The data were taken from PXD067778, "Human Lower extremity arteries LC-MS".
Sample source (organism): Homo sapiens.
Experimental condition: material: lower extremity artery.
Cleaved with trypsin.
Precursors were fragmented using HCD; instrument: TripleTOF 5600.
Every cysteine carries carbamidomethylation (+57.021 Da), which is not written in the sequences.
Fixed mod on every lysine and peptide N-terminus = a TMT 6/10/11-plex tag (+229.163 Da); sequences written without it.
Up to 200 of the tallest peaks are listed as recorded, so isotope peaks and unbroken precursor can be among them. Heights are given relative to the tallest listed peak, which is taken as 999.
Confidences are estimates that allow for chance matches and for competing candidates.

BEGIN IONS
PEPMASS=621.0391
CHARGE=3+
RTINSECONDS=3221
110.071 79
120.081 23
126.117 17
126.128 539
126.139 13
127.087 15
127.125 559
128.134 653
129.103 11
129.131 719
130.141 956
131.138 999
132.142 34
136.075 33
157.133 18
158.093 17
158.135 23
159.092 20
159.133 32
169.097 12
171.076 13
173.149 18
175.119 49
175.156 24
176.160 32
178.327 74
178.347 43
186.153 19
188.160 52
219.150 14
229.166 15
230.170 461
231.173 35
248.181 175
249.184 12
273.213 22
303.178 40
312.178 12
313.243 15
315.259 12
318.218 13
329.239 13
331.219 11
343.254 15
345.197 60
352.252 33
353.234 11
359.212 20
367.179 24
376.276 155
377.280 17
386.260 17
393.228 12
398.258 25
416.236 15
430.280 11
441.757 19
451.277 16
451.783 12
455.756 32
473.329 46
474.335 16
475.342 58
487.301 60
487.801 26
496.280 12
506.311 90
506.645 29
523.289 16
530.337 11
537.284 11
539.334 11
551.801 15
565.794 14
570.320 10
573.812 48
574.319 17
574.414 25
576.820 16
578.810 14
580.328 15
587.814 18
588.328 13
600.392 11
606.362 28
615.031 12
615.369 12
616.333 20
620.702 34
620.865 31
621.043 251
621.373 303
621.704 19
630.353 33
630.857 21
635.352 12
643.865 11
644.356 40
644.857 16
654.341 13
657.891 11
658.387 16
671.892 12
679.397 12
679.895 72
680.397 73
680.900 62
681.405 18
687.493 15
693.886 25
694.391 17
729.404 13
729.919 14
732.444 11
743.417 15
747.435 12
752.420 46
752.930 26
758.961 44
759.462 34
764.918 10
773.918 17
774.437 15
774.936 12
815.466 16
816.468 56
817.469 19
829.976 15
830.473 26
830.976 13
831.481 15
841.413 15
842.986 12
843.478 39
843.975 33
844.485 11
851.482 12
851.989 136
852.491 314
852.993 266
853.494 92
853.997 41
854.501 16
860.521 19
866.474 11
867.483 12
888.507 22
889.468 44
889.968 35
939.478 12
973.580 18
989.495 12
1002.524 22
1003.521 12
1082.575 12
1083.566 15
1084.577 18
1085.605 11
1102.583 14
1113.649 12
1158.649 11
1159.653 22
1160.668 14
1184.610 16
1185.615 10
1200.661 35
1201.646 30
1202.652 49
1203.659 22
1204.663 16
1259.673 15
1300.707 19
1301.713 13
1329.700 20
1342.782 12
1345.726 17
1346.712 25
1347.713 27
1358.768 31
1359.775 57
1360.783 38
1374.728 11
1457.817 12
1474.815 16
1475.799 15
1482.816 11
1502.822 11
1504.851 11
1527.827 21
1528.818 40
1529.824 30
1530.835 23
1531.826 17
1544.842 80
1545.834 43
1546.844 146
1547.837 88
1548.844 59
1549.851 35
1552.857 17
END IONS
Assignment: no peptide assigned
Neutral mass: 1860.095 Da